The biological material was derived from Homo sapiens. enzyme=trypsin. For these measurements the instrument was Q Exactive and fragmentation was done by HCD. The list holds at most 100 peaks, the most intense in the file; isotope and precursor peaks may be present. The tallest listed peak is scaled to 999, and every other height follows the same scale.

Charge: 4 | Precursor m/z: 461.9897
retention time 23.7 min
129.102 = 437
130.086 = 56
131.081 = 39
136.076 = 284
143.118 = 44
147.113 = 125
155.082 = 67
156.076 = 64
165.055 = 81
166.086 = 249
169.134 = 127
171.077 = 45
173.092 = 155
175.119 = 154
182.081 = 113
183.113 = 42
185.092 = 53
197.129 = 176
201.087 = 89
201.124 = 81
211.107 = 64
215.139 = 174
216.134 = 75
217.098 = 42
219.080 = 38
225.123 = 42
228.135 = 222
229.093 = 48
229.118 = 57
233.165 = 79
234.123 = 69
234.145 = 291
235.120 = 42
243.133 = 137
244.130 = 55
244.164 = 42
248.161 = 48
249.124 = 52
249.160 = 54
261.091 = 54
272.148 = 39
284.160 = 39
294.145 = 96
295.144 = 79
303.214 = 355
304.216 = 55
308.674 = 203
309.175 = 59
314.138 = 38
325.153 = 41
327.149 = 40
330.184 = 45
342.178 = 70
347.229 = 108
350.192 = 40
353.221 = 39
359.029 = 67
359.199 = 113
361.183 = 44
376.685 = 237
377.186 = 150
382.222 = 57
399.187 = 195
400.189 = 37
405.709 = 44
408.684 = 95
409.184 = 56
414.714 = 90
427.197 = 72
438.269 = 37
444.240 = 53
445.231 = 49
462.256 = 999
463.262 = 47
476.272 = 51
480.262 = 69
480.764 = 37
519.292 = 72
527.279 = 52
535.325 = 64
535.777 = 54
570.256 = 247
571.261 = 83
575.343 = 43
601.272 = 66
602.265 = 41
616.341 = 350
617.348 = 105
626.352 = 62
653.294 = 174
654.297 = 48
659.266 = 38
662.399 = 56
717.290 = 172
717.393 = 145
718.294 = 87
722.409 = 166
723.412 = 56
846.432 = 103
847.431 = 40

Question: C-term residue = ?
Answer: Arginine, written R.

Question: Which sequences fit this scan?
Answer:
1. VKPVSDMELETPTDKR [99%]

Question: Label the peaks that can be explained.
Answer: 175.119 -> y1, 303.214 -> y2, 519.292 -> y4, 616.341 -> y5, 308.674 -> y5^2, 717.393 -> y6, 359.199 -> y6^2, 846.432 -> y7, 480.262 -> y8^2, 626.352 -> b6, 350.192 -> y6-H2O^2, 414.714 -> y7-H2O^2, 535.777 -> y9-H2O^2, 284.160 -> internal-PVS, 399.187 -> internal-PVSD, 304.216 -> y2 iso1, 309.175 -> y5^2 iso1, 400.189 -> internal-PVSD iso1, 480.764 -> y8^2 iso1, 617.348 -> y5 iso1, 847.431 -> y7 iso1